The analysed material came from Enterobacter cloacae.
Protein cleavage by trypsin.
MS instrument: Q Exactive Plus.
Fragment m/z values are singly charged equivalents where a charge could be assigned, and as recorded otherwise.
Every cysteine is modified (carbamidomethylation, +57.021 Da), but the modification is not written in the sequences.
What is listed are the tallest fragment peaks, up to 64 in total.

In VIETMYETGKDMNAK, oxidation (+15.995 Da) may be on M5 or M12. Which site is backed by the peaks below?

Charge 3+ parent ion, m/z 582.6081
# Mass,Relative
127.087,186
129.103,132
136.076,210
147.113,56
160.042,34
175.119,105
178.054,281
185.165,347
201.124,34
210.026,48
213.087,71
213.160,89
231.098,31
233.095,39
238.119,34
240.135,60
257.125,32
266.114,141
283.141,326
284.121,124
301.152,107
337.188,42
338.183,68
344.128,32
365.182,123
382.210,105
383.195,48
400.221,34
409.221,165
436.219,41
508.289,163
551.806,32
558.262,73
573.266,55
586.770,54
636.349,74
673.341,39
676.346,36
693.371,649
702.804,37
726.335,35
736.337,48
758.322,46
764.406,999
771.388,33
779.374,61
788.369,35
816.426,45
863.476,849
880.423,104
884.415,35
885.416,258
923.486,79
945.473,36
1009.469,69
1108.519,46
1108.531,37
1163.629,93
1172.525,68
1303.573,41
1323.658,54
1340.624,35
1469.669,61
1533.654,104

Answer: M12 (VIETMYETGKDM[Oxidation]NAK). The assignment to M12 agrees with y8 at 880.423, y9 at 1009.469 and y10 at 1172.525, while the assignment to M5 does not.

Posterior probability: 99%
Peak assignments: 129.103 y1-H2O; 136.076 imm(Y); 147.113 y1; 185.165 a2; 201.124 y2-NH3; 213.160 b2; 586.770 y10++; 702.804 y12++; 758.322 y13-H2O++; 779.374 y7; 816.426 y8-CH4SO; 880.423 y8; 1009.469 y9; 1108.531 y10-CH4SO; 1172.525 y10; 1303.573 y11; 1340.624 y12-CH4SO; 1469.669 y13-CH4SO; 1533.654 y13